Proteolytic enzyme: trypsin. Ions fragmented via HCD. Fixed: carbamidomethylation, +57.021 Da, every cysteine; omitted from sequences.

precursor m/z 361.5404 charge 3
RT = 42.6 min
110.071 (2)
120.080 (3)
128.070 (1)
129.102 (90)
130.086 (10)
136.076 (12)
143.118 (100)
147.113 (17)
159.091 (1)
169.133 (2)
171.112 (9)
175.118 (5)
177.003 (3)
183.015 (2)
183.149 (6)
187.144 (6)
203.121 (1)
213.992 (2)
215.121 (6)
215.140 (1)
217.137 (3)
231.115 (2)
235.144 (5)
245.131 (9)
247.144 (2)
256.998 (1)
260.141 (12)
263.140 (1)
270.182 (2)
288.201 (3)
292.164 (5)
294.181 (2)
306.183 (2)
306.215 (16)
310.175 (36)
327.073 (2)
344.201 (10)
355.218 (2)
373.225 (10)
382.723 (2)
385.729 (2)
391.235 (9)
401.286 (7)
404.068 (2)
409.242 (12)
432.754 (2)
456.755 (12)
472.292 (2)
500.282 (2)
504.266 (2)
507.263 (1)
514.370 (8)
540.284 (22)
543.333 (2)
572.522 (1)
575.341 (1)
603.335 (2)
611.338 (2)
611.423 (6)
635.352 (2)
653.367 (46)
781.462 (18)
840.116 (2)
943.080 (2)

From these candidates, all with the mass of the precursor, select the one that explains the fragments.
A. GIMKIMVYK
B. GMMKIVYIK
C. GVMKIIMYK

It's A: GIMKIMVYK.

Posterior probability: 99%
Annotated peaks:
ion	m/z
y1	147.11
y2	310.18
y3	409.24
y4	540.28
y5	653.37
y6	781.46
y6²⁺	391.24
y7²⁺	456.76
b2	171.11
b5	543.33
y1-H2O	129.10
y1-NH3	130.09
y2-H2O	292.16
y6-NH3²⁺	382.72
a2	143.12
internal-MV-CO	203.12
internal-IM-CO	217.14
internal-MV	231.12
internal-VY-CO	235.14
internal-IM	245.13
internal-MK	260.14
internal-VY	263.14
internal-IMV	344.20
internal-IMK	373.23
internal-KIMV	472.29
internal-MKIM	504.27
internal-IMVY	507.26
imm Y	136.08